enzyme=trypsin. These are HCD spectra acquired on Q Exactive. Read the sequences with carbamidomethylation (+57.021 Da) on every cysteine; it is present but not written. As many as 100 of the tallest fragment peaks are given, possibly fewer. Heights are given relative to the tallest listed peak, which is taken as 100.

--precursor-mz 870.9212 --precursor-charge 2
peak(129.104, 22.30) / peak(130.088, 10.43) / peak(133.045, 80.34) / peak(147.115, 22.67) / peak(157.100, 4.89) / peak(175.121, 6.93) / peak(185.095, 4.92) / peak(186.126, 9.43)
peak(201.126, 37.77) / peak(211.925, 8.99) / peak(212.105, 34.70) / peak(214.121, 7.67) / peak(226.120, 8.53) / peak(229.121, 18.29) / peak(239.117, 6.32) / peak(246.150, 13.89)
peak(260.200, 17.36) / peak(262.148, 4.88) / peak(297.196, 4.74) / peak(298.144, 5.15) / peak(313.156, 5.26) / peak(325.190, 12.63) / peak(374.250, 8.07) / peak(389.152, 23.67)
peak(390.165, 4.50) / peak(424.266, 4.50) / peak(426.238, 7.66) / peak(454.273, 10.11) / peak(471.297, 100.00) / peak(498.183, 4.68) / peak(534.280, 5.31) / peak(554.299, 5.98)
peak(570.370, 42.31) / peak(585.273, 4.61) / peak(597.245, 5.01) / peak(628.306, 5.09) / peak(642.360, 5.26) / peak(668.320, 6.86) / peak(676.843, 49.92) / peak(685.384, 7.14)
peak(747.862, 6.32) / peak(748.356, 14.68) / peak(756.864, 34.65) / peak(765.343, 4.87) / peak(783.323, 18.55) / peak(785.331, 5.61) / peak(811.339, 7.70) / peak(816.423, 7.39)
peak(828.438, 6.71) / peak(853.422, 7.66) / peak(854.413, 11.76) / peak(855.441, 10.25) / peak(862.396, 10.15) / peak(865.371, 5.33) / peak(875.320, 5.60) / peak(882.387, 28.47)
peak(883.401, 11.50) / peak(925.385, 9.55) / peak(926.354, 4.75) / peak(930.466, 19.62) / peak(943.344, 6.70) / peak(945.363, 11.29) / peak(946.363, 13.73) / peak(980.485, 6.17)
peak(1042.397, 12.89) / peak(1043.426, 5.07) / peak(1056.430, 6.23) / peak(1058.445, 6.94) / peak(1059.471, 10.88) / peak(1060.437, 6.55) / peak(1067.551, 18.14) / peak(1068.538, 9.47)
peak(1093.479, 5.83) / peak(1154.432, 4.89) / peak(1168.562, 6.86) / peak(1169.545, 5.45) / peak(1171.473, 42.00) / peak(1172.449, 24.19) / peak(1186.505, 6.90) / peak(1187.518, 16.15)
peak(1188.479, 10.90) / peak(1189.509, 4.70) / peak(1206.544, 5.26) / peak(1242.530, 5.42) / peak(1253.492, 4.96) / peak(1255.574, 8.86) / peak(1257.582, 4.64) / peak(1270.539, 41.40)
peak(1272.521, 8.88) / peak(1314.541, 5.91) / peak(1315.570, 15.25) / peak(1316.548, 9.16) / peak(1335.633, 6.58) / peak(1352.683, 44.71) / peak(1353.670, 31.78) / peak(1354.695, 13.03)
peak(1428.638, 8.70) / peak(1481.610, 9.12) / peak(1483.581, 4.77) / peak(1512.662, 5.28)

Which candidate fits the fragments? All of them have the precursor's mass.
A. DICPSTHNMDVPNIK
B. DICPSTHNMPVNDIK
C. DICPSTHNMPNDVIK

Choice A, DICPSTHNMDVPNIK.

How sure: 99%
What each peak is: 147.115: y(1)+; 260.200: y(2)+; 374.250: y(3)+; 471.297: y(4)+; 570.370: y(5)+; 685.384: y(6)+; 816.423: y(7)+; 930.466: y(8)+; 1067.551: y(9)+; 534.280: y(9)++; 1168.562: y(10)+; 628.306: y(11)++; 1352.683: y(12)+; 676.843: y(12)++; 756.864: y(13)++; 229.121: b(2)+; 389.152: b(3)+; 811.339: b(7)+; 925.385: b(8)+; 1056.430: b(9)+; 1171.473: b(10)+; 1270.539: b(11)+; 1481.610: b(13)+; 129.104: y(1)-H2O+; 130.088: y(1)-NH3+; 454.273: y(4)-NH3+; 1335.633: y(12)-NH3+; 668.320: y(12)-NH3++; 747.862: y(13)-H2O++; 748.356: y(13)-NH3++; 1154.432: b(10)-NH3+; 1253.492: b(11)-NH3+; 201.126: a(2)+; 1242.530: a(11)+; 862.396: precursor-NH3++; 157.100: internal-PS-CO; 185.095: internal-PS; 212.105: internal-PN; 239.117: internal-TH; 325.190: internal-PNI; 498.183: internal-HNMD; 133.045: imm C(cam)